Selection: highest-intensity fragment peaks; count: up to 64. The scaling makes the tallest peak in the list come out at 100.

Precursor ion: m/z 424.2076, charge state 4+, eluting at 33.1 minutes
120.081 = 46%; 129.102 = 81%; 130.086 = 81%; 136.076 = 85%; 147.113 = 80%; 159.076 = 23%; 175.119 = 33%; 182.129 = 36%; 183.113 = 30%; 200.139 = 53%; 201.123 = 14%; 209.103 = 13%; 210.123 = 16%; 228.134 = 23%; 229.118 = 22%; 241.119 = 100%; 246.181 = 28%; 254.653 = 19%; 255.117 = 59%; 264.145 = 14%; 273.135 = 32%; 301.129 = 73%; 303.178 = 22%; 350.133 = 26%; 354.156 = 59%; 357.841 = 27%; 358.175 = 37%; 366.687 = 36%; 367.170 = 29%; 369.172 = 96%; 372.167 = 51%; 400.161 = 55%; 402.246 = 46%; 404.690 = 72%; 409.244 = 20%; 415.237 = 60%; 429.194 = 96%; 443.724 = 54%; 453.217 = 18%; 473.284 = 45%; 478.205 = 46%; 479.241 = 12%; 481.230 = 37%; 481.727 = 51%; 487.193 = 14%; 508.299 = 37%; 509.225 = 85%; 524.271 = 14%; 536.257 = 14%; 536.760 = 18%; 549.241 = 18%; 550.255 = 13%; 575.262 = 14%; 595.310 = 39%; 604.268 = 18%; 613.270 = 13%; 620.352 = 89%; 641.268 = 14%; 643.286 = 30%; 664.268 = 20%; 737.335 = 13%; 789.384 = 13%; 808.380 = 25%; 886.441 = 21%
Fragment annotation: 129.102 y1-18 | 130.086 y1-17 | 136.076 Imm-Y | 147.113 y1 | 201.123 ID-28 internal | 209.103 AH internal | 229.118 ID internal | 246.181 y2 | 255.117 b4^2 | 273.135 a2 | 301.129 b2 | 350.133 ADY internal | 354.156 b3-18 | 358.175 y10^3 | 366.687 y6^2 | 367.170 b10^3 | 369.172 b6^2 | 372.167 b3 | 404.690 b7^2 | 409.244 y3 | 429.194 b12^3 | 443.724 y8^2 | 453.217 b8^2 | 478.205 PGHAD internal | 479.241 y9^2 | 481.230 a4 | 481.727 b9^2 | 487.193 HADY internal | 509.225 b4 | 524.271 y4 | 536.760 y10^2 | 550.255 b10^2 | 595.310 y5 | 641.268 PGHADY internal | 643.286 b12^2 | 737.335 b6 | 789.384 y7 | 808.380 b7 | 886.441 y8
Likeliest peptide: HYAHIDAPGHADYVK (prob. 99%)
Calculated monoisotopic mass: 1692.8009 Da; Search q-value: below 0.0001; Measured neutral mass: 1692.801 Da

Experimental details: Conditions of this sample: organism: human gut microbiota; material: fecal microbes (stool). Cleavage enzyme: trypsin. Recorded with HCD fragmentation (instrument: Orbitrap Fusion).